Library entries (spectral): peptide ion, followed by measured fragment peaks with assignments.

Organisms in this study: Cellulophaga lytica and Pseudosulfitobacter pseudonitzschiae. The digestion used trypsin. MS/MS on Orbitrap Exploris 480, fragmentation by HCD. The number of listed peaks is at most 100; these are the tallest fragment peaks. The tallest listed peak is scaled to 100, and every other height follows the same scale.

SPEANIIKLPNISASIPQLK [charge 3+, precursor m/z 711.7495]
'102.055','7' [E immonium]
'129.102','28' [y(1)-H2O]
'130.086','4' [y(1)-NH3]
'147.113','9' [y(1)]
'157.097','29' [a(2)]
'167.082','4' [b(2)-H2O]
'171.113','3'
'184.109','3' [internal PN-CO]
'185.092','30' [b(2)]
'186.088','3' [internal AN]
'199.109','4' [internal PE-CO]
'200.140','3' [internal NI-CO]
'212.103','19' [internal PN]
'214.120','4'
'226.118','14' [internal PQ]
'227.102','11' [internal PE]
'228.133','7' [internal NI]
'242.187','9' [y(2)-H2O]
'260.197','10' [y(2)]
'296.125','10' [b(3)-H2O]
'298.141','6' [internal PEA]
'299.172','6' [internal ANI]
'314.135','35' [b(3)]
'315.134','5'
'325.187','11' [internal LPN]
'339.203','8' [internal IPQ]
'341.222','3'
'355.272','6' [internal IIK]
'357.179','4' [a(4)]
'367.160','4' [b(4)-H2O]
'385.172','16' [b(4)]
'428.216','5' [internal EANI]
'468.359','4'
'481.205','3' [b(5)-H2O]
'482.190','7' [b(5)-NH3]
'485.219','4'
'485.309','100' [y(4)]
'497.279','3'
'499.215','16' [b(5)]
'525.268','5' [internal PEANI]
'538.372','3'
'566.366','6'
'566.821','6'
'575.335','4' [y(11)-H2O++]
'575.830','5' [y(11)-NH3++]
'580.819','6' [b(11)-NH3++]
'582.399','10'
'584.339','29' [y(11)++]
'588.852','3'
'589.333','10' [b(11)++]
'595.267','9' [b(6)-NH3]
'598.394','8' [y(5)]
'605.801','26'
'612.299','25' [b(6)]
'631.877','9' [y(12)-H2O++]
'632.859','3'
'638.353','4' [internal PEANII]
'640.887','9' [y(12)++]
'645.876','6' [b(12)++]
'653.432','9'
'665.344','7'
'679.457','3'
'680.370','3'
'682.739','17' [y(19)+++]
'685.426','22' [y(6)]
'697.388','3' [a(7)]
'704.928','17' [y(13)++]
'706.078','6' [p-NH3+++]
'708.359','5' [b(7)-NH3]
'725.385','17' [b(7)]
'756.463','33' [y(7)]
'759.423','8' [b(15)-H2O++]
'761.473','18' [y(14)++]
'764.456','4'
'768.922','3'
'778.423','6'
'782.478','5'
'817.678','8'
'818.000','5'
'818.515','7'
'843.494','82' [y(8)]
'853.477','7' [b(8)]
'875.037','19' [y(16)++]
'910.558','23' [y(17)++]
'924.533','4'
'925.489','4'
'948.548','5' [b(9)-H2O]
'949.544','5' [b(9)-NH3]
'956.582','17' [y(9)]
'966.567','28' [b(9)]
'975.075','16' [y(18)++]
'982.499','19'
'1070.620','12' [y(10)]
'1113.550','5'
'1150.652','3' [y(11)-NH3]
'1167.676','70' [y(11)]
'1177.654','7' [b(11)]
'1210.591','13'
'1280.759','14' [y(12)]
'1408.843','7' [y(13)]
Confidence: 0.99

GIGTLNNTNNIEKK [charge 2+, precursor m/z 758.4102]
'119.399','4'
'129.102','22' [y(1)-H2O]
'130.086','6' [y(1)-NH3]
'131.082','6' [internal GT-CO]
'143.118','46' [a(2)]
'147.113','16' [y(1)]
'159.077','6' [internal GT]
'171.113','21' [b(2)]
'187.144','4' [internal TL-CO]
'215.139','3' [internal TL]
'227.139','3'
'228.135','15' [b(3)]
'229.093','3' [internal NN]
'239.176','3'
'240.135','7' [internal EK-H2O]
'254.151','11'
'257.197','4' [y(2)-H2O]
'258.145','3' [internal EK]
'275.208','24' [y(2)]
'283.176','4'
'284.160','6'
'301.189','6' [a(4)]
'311.171','20' [b(4)-H2O]
'329.182','28' [b(4)]
'342.177','3' [internal LNN]
'370.245','3'
'379.236','4'
'386.243','12' [y(3)-H2O]
'396.262','9'
'397.249','3'
'404.251','24' [y(3)]
'414.271','13' [a(5)]
'424.256','15' [b(5)-H2O]
'442.266','4' [b(5)]
'443.220','3'
'511.281','3'
'514.297','4'
'517.335','9' [y(4)]
'520.753','3'
'521.270','5'
'529.270','4' [y(9)-NH3++]
'537.782','13' [y(9)++]
'538.295','6' [b(6)-H2O]
'539.281','4' [b(6)-NH3]
'555.271','3'
'557.265','3'
'585.812','5' [y(10)-NH3++]
'594.323','22' [y(10)++]
'631.378','11' [y(5)]
'635.837','4' [y(11)-H2O++]
'636.341','6'
'644.848','16' [y(11)++]
'653.324','4' [b(7)-NH3]
'654.290','3'
'655.842','8'
'664.356','14' [y(12)-H2O++]
'664.846','23' [y(12)-NH3++]
'671.318','5'
'673.359','71' [y(12)++]
'711.367','3'
'723.370','3'
'727.393','3'
'729.894','5' [y(13)++]
'731.889','4'
'732.383','6'
'735.898','4'
'736.384','3'
'740.404','8'
'740.893','24'
'745.421','17' [y(6)]
'749.405','28' [p-H2O++]
'749.900','47' [p-NH3++]
'754.380','3' [b(8)-NH3]
'846.468','28' [y(7)]
'850.394','3'
'925.460','3'
'942.491','5'
'943.486','10' [y(8)-NH3]
'946.460','3'
'960.514','43' [y(8)]
'965.437','3'
'999.487','4' [b(10)]
'1040.512','4'
'1056.553','7' [y(9)-H2O]
'1057.524','25' [y(9)-NH3]
'1074.555','100' [y(9)]
'1078.509','3'
'1085.525','3'
'1095.545','4' [b(11)-NH3]
'1098.614','3'
'1112.582','4'
'1170.598','8'
'1187.639','42' [y(10)]
'1217.623','3'
'1224.591','4' [b(12)-NH3]
'1241.613','4' [b(12)]
'1288.691','5' [y(11)]
'1327.694','4' [y(12)-H2O]
'1328.686','8' [y(12)-NH3]
'1345.708','30' [y(12)]
Confidence: 0.99